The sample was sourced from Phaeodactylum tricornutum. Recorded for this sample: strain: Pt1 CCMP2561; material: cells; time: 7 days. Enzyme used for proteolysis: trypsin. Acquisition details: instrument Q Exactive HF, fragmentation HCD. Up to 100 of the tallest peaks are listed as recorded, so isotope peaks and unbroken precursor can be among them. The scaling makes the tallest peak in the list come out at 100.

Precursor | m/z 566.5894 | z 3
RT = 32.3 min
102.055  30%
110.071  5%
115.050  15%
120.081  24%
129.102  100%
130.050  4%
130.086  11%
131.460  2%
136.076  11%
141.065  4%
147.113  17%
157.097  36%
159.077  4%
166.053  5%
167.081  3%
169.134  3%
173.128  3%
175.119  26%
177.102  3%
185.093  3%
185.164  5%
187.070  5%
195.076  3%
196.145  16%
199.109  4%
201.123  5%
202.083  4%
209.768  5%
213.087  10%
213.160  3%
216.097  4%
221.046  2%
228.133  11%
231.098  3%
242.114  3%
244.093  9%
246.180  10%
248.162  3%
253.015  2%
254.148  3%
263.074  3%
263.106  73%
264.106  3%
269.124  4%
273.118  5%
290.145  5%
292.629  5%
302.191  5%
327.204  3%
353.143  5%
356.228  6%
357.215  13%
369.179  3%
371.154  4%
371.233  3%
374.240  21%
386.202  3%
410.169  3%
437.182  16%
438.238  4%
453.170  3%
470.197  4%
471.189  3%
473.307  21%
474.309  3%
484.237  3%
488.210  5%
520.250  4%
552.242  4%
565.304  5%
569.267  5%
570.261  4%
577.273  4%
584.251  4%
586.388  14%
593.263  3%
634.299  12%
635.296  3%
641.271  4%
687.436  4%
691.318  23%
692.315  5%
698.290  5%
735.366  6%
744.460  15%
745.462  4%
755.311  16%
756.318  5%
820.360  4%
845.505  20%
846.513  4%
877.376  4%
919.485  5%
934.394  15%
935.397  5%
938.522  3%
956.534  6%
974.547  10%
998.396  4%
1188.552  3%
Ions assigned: 175.119 y1; 290.145 y2; 437.182 y3; 584.251 y4; 292.629 y4^2+; 641.271 y5; 698.290 y6; 755.311 y7; 471.189 y9^2+; 998.396 y10; 202.083 b2; 273.118 b3; 488.210 b5; 520.250 y4-CH4SO; 577.273 y5-CH4SO; 691.318 y7-CH4SO; 820.360 y8-CH4SO; 877.376 y9-CH4SO; 470.197 b5-H2O; 569.267 b6-H2O; 570.261 b6-NH3; 102.055 imm(E); 120.081 imm(F); 692.315 y7-CH4SO M+1; 756.318 y7 M+1
Match: SNANTVIGGEGGGFM(ox)DR 0.99
Theoretical neutral mass: 1696.7475 Da; Bond coverage: 12 of 16; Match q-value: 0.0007; From protein: Uncharacterized protein (PTTT1_LOCUS37578, A0A8J9SBM9); Protein positions: 245-261; Species: Phaeodactylum tricornutum; Observed mass: 1696.746 Da; Residues the ladder does not order: S1-N2, N4-T5, V6-I7, G9-E10